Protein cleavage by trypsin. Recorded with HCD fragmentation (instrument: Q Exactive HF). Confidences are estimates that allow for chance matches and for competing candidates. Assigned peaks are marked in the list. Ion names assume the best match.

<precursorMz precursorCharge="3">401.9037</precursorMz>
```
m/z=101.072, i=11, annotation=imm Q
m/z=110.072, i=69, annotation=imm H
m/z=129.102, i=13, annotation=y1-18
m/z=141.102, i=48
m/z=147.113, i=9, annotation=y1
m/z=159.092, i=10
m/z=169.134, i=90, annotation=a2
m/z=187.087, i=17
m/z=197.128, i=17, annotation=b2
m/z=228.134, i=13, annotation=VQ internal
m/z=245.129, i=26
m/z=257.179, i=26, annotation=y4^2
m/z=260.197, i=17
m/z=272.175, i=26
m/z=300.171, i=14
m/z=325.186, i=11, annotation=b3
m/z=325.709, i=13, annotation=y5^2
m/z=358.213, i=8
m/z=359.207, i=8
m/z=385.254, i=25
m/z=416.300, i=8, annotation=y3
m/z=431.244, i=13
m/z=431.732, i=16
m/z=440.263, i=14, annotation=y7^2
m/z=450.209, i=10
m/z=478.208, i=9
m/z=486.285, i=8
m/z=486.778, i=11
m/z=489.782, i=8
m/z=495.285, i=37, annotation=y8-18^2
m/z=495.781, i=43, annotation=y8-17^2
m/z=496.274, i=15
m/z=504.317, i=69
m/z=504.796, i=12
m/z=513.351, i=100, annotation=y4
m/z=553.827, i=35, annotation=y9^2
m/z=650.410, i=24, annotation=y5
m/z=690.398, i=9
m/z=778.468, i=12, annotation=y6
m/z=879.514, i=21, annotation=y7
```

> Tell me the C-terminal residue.
K, that is, lysine.

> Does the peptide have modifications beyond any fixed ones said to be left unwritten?
No modification to report.

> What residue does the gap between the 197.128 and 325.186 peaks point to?
The peaks are 128.058 apart, matching glutamine (Q) with residue mass 128.059.

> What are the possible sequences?
  PVQTQHPIRK (99%)

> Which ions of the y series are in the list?
y1, y3, y4, y5, y6, y7 and y9.

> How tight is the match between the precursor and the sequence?
Using the theoretical m/z of 401.9034, one obtains an error of +0.7 ppm.